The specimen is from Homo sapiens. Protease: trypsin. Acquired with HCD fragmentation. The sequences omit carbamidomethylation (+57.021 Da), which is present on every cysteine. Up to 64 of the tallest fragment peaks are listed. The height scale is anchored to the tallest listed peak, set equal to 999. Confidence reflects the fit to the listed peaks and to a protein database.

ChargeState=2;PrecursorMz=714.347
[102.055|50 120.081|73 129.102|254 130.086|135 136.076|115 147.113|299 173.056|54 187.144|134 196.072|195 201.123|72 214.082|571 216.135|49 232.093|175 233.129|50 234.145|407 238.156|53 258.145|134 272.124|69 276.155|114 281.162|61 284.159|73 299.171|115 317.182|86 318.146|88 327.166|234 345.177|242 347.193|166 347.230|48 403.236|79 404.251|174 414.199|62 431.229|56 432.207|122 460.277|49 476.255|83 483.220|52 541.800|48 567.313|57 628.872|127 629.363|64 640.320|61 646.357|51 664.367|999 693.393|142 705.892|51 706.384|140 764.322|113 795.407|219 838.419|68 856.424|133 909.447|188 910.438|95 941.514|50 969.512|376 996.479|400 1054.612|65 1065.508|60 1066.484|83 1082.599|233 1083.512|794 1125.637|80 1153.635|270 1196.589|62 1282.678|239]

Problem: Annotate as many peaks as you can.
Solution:
129.102	y1-18
130.086	y1-17
136.076	imm. Y
147.113	y1
201.123	LS internal
214.082	b2-18
216.135	y2-18
232.093	b2
234.145	y2
258.145	GLS internal
317.182	a3
318.146	PYG internal
327.166	b3-18
345.177	b3
347.230	y3
404.251	y4
414.199	b4-18
431.229	PYGL internal
432.207	b4
567.313	y5
640.320	y12-18^2+
646.357	y6-18
664.367	y6
764.322	b7
795.407	y7
909.447	y8
996.479	y9
1065.508	y10-18
1066.484	y10-17
1083.512	y10
1196.589	y11

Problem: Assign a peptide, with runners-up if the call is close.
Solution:
1. (+43.01)-STLSSNMPYGLSK: 99%

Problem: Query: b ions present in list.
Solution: b2, b3, b4 and b7.

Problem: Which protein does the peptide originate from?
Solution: AT-rich interactive domain-containing protein 4A (ARID4A, P29374), residues 673 to 685.

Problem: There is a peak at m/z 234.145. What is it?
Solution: m/z 234.145 corresponds to y2, i.e. the last 2 residues (SK), charge 1+.

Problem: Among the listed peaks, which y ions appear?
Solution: y1, y2, y3, y4, y5, y6, y7, y8, y9, y10 and y11.